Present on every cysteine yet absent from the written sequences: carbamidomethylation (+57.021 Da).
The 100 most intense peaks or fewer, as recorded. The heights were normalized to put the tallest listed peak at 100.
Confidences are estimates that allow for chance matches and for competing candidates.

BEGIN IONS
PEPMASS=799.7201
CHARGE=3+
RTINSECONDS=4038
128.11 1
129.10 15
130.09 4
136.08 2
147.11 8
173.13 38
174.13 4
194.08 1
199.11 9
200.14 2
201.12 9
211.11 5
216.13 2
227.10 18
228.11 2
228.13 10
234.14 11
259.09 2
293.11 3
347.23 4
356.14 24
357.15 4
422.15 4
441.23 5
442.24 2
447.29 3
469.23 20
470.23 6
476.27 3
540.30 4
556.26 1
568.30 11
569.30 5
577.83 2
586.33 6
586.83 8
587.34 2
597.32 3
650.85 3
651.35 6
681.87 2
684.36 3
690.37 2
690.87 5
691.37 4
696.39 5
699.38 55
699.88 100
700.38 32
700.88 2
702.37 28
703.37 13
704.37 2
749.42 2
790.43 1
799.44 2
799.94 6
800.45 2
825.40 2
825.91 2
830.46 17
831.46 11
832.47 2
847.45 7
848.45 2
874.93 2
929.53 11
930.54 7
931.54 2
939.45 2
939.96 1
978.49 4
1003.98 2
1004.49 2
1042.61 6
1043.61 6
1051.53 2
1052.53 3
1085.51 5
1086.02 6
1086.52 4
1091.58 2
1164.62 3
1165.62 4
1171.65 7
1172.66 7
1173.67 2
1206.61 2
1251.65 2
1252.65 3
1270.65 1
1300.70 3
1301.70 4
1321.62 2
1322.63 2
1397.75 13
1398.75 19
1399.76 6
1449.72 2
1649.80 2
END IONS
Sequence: VQYEEVAEKDDLMGVEDTAKK [0.90]
Calculated mass: 2396.1417 Da
Precursor mass error: -1.4 ppm
Bonds covered: 14 of 20
Observed mass: 2396.138 Da
Order not fixed by the main ion series: V1-Q2, A7-E8, V15-D17, T18-K20
Peak assignments: 129.10: y1-H2O+ | 130.09: y1-NH3+ | 136.08: Y immonium | 147.11: y1+ | 200.14: a2+ | 211.11: b2-NH3+ | 228.13: b2+ | 447.29: y4+ | 790.43: y7+ | 825.40: y15++ | 825.91: y15++ isotope | 847.45: y8+ | 848.45: y8+ isotope | 874.93: y16++ | 939.45: y17++ | 939.96: y17++ isotope | 978.49: y9+ | 1003.98: y18++ | 1085.51: y19++ | 1086.02: y19++ isotope | 1086.52: y19++ 2nd isotope | 1091.58: y10+ | 1206.61: y11+ | 1321.62: y12+ | 1322.63: y12+ isotope | 1449.72: y13+ | 1649.80: y15+
Likely interfering peptide: TVPEELVKPEELSK, 2+, precursor 799.44. Ions: 201.12: b2+ | 234.14: y2+ | 347.23: y3+ | 476.27: y4+ | 556.26: b5+ | 702.37: y6+ | 830.46: y7+ | 929.53: y8+ | 1042.61: y9+ | 1171.65: y10+ | 1300.70: y11+ | 1397.75: y12+

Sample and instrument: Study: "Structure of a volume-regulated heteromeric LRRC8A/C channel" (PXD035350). The study's record names Homo sapiens and Mus musculus. The protease used was trypsin. Spectra from Orbitrap Exploris 480.